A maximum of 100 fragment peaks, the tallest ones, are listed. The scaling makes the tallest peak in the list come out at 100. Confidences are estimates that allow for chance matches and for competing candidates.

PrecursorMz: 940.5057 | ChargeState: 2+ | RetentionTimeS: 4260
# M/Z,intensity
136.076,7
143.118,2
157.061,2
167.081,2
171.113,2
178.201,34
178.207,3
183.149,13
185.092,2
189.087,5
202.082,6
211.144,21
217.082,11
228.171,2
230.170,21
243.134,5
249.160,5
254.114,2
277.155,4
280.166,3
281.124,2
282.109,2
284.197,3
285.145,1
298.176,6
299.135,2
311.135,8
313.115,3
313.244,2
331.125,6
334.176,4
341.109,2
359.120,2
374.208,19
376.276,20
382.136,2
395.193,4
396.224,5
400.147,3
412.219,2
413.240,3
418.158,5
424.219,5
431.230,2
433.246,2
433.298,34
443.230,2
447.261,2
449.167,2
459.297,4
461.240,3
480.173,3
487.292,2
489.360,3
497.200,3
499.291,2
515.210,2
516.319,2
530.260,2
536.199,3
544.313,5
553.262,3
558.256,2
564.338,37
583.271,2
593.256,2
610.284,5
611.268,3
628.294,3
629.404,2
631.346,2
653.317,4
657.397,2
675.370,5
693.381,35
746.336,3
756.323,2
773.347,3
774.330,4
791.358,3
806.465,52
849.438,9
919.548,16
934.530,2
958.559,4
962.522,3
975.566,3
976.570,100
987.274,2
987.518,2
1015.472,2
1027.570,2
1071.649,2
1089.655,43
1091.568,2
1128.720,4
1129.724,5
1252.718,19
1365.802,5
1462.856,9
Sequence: SENSPLYIGILEMGK[+229.1629]
Confidence: high
Mods: a TMT 6/10/11-plex tag on K15
Formula: C81[13C]4H139N18[15N]O26S
Monoisotopic mass: 1878.9964 Da
Share of listed intensity explained: 79%
Bonds covered: 13 of 14
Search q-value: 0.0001
Protein: Solute carrier organic anion transporter family member 1A1 (Slco1a1, Q9QXZ6)
Location: 189-203
Measured neutral mass: 1878.997 Da
Explained peaks: imm(Y) at 136.076, int IG-CO at 143.118, int SP-H2O at 167.081, int IG at 171.113, int PL-CO at 183.149, int SP at 185.092, a2 at 189.087, int NS at 202.082, int PL at 211.144, b2 at 217.082, tag ion at 230.170, int LE at 243.134, int LY-CO at 249.160, int LY at 277.155, int SPL-H2O at 280.166, int NSP-H2O at 281.124, int IGI at 284.197, int SPL at 298.176, int NSP at 299.135, b3-H2O at 313.115, b3 at 331.125, int YIG at 334.176, int PLY at 374.208, y1 at 376.276, b4-H2O at 400.147, int NSPL at 412.219, int GILE at 413.240, b4 at 418.158, y2 at 433.298, int LYIG at 447.261, int SPLY at 461.240, int PLYI at 487.292, b5-H2O at 497.200, b5 at 515.210, int PLYIG at 544.313, y3 at 564.338, b6-H2O at 610.284, b6-NH3 at 611.268, b6 at 628.294, int PLYIGI at 657.397, y4-H2O at 675.370, y4 at 693.381, b7-H2O at 773.347, b7-NH3 at 774.330, b7 at 791.358, y5 at 806.465, y6 at 919.548, y7-H2O at 958.559, y7 at 976.570, y8-H2O at 1071.649, y8 at 1089.655, y9 at 1252.718, y10 at 1365.802, y11 at 1462.856

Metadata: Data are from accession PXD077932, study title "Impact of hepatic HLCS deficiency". Sample origin: Mus musculus. Recorded for this sample: run type: fraction series; material: liver; genotype: Hlcs floxed; time: 24 h fasted; tmt mix: eGFP-injected control and iCre-injected Hlcs liver knockout; fraction: 4. The digestion used trypsin. Instrument: Orbitrap Fusion Lumos; fragmentation: HCD.